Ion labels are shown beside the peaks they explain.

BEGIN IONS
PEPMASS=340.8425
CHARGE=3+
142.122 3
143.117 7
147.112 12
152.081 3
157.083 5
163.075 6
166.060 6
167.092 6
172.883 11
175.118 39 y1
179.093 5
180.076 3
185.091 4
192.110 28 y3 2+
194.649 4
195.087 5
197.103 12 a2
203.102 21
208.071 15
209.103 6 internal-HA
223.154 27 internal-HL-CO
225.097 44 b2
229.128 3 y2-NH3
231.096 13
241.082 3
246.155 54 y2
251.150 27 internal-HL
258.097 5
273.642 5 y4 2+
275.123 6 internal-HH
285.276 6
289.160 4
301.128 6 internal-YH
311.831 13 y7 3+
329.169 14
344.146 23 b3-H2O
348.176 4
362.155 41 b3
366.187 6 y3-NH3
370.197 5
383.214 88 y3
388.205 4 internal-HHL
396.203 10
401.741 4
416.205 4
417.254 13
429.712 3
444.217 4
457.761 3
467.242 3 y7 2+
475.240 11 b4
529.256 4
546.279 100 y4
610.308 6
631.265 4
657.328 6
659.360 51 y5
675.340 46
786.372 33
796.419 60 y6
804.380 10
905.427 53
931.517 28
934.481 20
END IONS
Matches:
* SHHLYHAR 99%
Share of listed intensity explained: 61%
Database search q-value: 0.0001
Protein: Inhibin beta E chain (INHBE, P58166)
Location: 118-125
Organism: Homo sapiens
Measured neutral mass: 1019.506 Da
Order taken from the database: none

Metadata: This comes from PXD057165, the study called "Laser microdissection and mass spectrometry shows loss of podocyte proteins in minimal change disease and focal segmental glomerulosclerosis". The sample analysed here came from Homo sapiens. Observational proteomic study comparing podocyte proteins in laser-microdissected glomeruli from kidney biopsies of adults with minimal change disease and primary focal segmental glomerulosclerosis against membranous nephropathy (proteinuric control) and time-zero kidney transplant biopsies (nonproteinuric control). Each case was processed and analysed separately by label-free LC-MS/MS. Sample details: material: kidney glomeruli (laser-microdissected, FFPE biopsy); clinical group: control (time zero kidney transplant). The proteins were cleaved with trypsin. Acquisition was done on Q Exactive.